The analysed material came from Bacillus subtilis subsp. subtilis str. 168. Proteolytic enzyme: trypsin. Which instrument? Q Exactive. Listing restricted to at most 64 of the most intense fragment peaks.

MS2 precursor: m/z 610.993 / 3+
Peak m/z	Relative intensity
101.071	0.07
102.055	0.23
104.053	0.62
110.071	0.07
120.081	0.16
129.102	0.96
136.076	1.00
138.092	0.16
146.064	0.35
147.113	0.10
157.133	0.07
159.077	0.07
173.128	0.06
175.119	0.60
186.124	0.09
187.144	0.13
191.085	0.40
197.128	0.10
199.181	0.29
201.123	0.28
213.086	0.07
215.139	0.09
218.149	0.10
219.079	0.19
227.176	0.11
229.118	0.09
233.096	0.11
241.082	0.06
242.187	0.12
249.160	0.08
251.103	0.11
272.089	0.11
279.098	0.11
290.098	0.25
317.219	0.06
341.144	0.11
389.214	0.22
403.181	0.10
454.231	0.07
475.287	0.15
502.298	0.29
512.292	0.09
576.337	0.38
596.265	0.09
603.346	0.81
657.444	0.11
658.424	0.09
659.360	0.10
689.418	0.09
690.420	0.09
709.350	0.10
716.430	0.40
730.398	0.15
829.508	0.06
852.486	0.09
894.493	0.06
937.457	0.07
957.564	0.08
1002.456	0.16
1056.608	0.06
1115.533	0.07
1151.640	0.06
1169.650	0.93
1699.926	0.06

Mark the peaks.
101.071 imm Q, 104.053 imm M, 175.119 y1, 191.085 a2, 219.079 b2, 272.089 int. SSD-H2O, 290.098 int. SSD, 341.144 int. PDQ, 389.214 y3, 403.181 int. SSDL, 454.231 int. PDQL, 502.298 y4, 603.346 y5, 716.430 y6, 829.508 y7, 957.564 y8, 1002.456 b9, 1115.533 b10, 1151.640 y10-H2O, 1169.650 y10, 1699.926 y15

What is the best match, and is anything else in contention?
MSSDLKPDQLLTIVDR
Estimated probability: 99%
Not ruled out: nothing close